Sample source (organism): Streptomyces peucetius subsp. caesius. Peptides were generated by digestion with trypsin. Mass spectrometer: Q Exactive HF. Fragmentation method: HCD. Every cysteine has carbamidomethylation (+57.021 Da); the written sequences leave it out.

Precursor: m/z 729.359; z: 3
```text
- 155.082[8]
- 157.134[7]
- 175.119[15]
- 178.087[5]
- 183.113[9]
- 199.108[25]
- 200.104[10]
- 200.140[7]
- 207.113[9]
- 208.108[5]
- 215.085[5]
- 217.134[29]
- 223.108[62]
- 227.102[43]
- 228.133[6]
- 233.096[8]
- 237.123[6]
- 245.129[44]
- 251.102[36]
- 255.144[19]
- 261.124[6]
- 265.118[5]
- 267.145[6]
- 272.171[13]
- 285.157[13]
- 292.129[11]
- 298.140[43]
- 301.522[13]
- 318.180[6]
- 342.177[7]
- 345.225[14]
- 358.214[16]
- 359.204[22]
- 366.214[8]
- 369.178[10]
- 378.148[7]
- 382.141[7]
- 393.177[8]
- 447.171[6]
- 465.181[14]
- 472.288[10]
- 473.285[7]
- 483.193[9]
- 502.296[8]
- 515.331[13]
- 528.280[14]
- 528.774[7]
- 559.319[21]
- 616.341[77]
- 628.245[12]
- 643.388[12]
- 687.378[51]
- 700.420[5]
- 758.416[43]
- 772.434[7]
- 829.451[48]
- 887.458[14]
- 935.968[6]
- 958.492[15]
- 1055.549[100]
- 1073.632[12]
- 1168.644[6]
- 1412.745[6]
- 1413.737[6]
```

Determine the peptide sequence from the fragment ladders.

Precursor m/z = 729.359, charge = 3+, neutral mass = 2185.055 Da.

Beginning at water plus a proton (19.018), read the y ions from the C-terminus:
y1 175.119: +156.101 = R
y2 272.171: +97.052 = P
y3 359.204: +87.033 = S
y4 472.288: +113.084 = L/I
y5 559.319: +87.031 = S
y6 616.341: +57.022 = G
y7 687.378: +71.037 = A
y8 758.416: +71.038 = A
y9 829.451: +71.035 = A
y10 958.492: +129.041 = E
y11 1055.549: +97.057 = P
y12 1168.644: +113.095 = L/I
What is left from the last y ion to MH+: 1017.42 = a gap that this step does not resolve

Stepping through the b ions from the N-terminus, beginning from a proton (1.007):
b2 251.102: +250.095 = a gap (could be S + Y, in either order)
b3 382.141: +131.039 = M
b4 483.193: +101.052 = T

From b 483.193, y 1168.644 and the neutral mass: 535.23 = a gap that this step does not resolve

So far the sequence reads {250.095}MT{535.23}LPEAAAGSLSPR, with masses in place of the unread parts. Leu and Ile weigh the same, so both are written L.

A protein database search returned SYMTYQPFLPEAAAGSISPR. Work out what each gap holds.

The gap of 250.095 is SY, calculated 250.095.
The gap of 535.23 is YQPF, calculated 535.243.
The peptide's calculated mass is 2185.051 Da.

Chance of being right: 0.99
What each peak is: y1 175.119, y2 272.171, y3 359.204, y4 472.288, y5 559.319, y6 616.341, y7 687.378, y8 758.416, y9 829.451, y10 958.492, y11 1055.549, y11^2+ 528.280, y12 1168.644, y14 1412.745, b2 251.102, b3 382.141, b4 483.193, y2-NH3 255.144, y3-NH3 342.177, y4-NH3^2+ 228.133, b2-H2O 233.096, b4-H2O 465.181, b5-H2O 628.245, a2 223.108, int. PE-CO 199.108, int. AAG 200.104, int. PF-CO 217.134, int. PE 227.102, int. TY-CO 237.123, int. PF 245.129, int. TY 265.118, int. YQ 292.129, int. PEA 298.140, int. PFL 358.214, int. PEAA 369.178, int. TYQ 393.177, y14 M+1 1413.737